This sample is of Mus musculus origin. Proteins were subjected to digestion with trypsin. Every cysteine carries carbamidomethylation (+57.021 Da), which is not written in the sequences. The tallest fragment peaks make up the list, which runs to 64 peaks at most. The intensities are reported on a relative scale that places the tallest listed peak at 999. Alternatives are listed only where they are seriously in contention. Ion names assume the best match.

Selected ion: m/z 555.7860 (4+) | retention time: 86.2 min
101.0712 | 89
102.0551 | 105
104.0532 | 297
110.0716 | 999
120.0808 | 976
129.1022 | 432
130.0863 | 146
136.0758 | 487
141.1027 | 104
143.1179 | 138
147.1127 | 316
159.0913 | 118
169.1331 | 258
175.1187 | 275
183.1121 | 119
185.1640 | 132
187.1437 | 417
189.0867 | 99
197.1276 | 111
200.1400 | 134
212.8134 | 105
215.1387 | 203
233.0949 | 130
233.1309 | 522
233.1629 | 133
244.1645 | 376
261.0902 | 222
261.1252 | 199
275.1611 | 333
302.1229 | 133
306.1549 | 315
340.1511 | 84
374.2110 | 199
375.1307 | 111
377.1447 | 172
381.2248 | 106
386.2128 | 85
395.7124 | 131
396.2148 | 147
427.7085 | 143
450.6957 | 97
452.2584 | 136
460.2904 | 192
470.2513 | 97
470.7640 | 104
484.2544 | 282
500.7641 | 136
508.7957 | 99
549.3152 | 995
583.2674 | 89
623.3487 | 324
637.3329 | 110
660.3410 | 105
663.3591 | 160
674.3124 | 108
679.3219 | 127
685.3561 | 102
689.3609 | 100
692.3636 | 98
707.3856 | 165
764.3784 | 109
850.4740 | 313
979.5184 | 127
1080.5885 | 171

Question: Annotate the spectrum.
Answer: 147.1127 is y1 | 244.1645 is y2 | 381.2248 is y3 | 452.2584 is y4 | 549.3152 is y5 | 275.1611 is y5^2+ | 663.3591 is y6 | 261.1252 is b2 | 374.2110 is b3 | 427.7085 is b7^2+ | 484.2544 is b8^2+ | 1080.5885 is b9 | 129.1022 is y1-18 | 130.0863 is y1-17 | 197.1276 is b2-64 | 233.1309 is a2 | 187.1437 is internal-TL-28 | 215.1387 is internal-TL | 306.1549 is internal-PAH | 377.1447 is internal-FGGD | 101.0712 is immonium Q | 104.0532 is immonium M | 110.0716 is immonium H | 120.0808 is immonium F

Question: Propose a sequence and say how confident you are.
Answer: M[Oxidation]LINQHTLLFGGDTNPAHPK
Conf.: 0.99

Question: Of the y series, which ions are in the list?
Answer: y1, y2, y3, y4, y5 and y6.

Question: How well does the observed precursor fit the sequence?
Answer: The calculated m/z equals 555.7862; accordingly, the error equals -0.4 ppm.